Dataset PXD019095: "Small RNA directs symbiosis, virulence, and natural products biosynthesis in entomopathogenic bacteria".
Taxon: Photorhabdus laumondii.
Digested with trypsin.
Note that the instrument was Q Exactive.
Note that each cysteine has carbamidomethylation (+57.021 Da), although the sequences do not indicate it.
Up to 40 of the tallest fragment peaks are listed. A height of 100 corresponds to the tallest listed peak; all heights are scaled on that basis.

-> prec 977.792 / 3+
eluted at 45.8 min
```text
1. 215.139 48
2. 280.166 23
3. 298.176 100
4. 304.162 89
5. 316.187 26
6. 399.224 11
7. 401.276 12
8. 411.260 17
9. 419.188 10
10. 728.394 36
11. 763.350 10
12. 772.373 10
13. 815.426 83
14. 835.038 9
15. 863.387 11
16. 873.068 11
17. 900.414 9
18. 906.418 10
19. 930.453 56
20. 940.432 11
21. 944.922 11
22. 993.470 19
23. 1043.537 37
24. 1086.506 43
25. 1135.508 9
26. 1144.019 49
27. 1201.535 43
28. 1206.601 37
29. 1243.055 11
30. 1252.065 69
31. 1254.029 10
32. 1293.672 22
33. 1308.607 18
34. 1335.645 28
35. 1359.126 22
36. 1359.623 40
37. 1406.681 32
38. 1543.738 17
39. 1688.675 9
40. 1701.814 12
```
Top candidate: ITTLTDN[Deamidated]GEHFSAHAEYLDSPIVDER
Conf.: tentative, 40%
Runners-up: none close
Neutral mass: 2930.354 Da
Identified fragments: b2 215.139, b3-H2O 298.176, y2 304.162, b3 316.187, b4-H2O 411.260, y3 419.188, y6 728.394, b14^2+ 763.350, y13^2+ 772.373, y7 815.426, b16^2+ 863.387, y24^3+ 906.418, y8 930.453, b17^2+ 944.922, y17^2+ 993.470, y9 1043.537, y19^2+ 1086.506, y20-NH3^2+ 1135.508, y20^2+ 1144.019, y21^2+ 1201.535, y10 1206.601, y22-H2O^2+ 1243.055, y22^2+ 1252.065, y23^2+ 1308.607, y11 1335.645, y24^2+ 1359.126, y24^2+ iso1 1359.623, y12 1406.681, y13 1543.738, y15 1701.814